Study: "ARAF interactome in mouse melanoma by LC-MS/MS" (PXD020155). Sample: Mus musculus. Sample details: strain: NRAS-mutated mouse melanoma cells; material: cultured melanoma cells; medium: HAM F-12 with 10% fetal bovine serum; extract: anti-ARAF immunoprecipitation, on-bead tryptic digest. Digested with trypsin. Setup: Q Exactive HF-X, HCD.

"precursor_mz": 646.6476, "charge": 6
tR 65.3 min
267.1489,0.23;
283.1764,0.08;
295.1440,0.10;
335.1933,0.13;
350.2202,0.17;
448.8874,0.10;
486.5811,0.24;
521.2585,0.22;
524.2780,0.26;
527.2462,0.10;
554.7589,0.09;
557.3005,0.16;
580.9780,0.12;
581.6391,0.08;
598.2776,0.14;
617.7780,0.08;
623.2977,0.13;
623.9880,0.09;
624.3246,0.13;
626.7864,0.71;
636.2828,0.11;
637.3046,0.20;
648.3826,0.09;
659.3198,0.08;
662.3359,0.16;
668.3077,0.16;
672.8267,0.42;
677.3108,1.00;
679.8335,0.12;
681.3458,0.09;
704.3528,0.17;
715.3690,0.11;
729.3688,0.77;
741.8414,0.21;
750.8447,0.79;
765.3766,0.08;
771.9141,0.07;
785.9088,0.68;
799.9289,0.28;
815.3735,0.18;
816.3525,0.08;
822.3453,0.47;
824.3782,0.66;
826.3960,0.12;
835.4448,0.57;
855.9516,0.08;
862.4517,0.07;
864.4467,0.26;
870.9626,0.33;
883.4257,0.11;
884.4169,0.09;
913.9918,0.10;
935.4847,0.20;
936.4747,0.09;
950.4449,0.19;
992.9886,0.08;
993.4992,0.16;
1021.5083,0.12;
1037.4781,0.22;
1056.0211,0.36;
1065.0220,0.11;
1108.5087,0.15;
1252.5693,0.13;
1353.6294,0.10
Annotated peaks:
mz,ion
335.1933,y3
521.2585,y5
636.2828,y6
822.3453,y8
950.4449,y9
1037.4781,y10
1108.5087,y11
554.7589,y11^2+
598.2776,y12^2+
1252.5693,y13
626.7864,y13^2+
1353.6294,y14
677.3108,y14^2+
750.8447,y15^2+
824.3782,y16^2+
350.2202,b3
637.3046,b12^2+
672.8267,b13^2+
448.8874,b13^3+
729.3688,b14^2+
486.5811,b14^3+
785.9088,b15^2+
524.2780,b15^3+
835.4448,b16^2+
557.3005,b16^3+
870.9626,b17^2+
580.9780,b17^3+
935.4847,b18^2+
623.9880,b18^3+
992.9886,b19^2+
662.3359,b19^3+
1021.5083,b20^2+
681.3458,b20^3+
1065.0220,b21^2+
617.7780,y13-H2O^2+
668.3077,y14-H2O^2+
741.8414,y15-H2O^2+
815.3735,y16-H2O^2+
1056.0211,b21-H2O^2+
267.1489,int FF-CO
295.1440,int FF
624.3246,b18^3+ iso1
993.4992,b19^2+ iso1
Plausible peptides:
1) IVHFSVGHDGSHALLVAEDGSVFFTGSASKGEDGESTK (99%)
PTMs: none; Formula: C169H256N46O59; Precursor error: -0.7 ppm; Matched intensity: 83%; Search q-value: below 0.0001; Precursor neutral mass: 3873.842 Da; Residues whose order the peaks leave open: I1-H3, F4-H12, G31-E32, G34-E35, S36-K38